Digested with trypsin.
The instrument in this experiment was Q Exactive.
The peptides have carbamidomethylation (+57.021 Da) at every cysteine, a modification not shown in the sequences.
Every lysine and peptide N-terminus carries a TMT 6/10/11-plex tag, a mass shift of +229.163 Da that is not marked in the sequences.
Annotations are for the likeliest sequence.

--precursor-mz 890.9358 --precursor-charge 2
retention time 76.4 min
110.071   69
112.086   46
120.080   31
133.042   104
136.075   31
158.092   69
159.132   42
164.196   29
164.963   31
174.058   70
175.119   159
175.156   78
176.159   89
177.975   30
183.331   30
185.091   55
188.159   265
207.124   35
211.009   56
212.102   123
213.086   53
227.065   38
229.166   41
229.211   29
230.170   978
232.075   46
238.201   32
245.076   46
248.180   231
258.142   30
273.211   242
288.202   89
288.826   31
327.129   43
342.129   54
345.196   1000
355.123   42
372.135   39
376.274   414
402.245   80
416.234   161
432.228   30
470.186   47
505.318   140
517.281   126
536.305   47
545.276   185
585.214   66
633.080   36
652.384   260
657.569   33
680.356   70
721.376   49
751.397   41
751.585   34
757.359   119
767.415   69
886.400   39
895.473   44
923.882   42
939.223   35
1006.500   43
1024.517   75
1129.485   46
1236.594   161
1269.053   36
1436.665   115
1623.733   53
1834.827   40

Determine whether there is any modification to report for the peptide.
Yes, specifically deamidation on N1.

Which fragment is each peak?
376.274 (y1+ +K), 505.318 (y2+ +E), 652.384 (y3+ +F), 767.415 (y4+ +D), 895.473 (y5+ +Q), 1024.517 (y6+ +E), 1236.594 (y8+ +PD), 1436.665 (y10+ +AE), 345.196 (b1+ +N(+0.98)), 416.234 (b2+ +A), 545.276 (b3+ +E), 757.359 (b5+ +PD), 886.400 (b6+ +E), 1129.485 (b8+ +QD), 1006.500 (y6-H2O+), 517.281 (a3+), 185.091 (int. PD-CO), 213.086 (int. PD), 227.065 (int. DE-H2O), 245.076 (int. DE), 342.129 (int. EPD), 470.186 (int. PDEQ), 585.214 (int. PDEQD), 120.080 (Imm-F), 230.170 (tag ion)

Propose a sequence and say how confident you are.
N(+0.98)AEPDEQDFEK
P(correct): 99%

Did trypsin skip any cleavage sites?
No, none.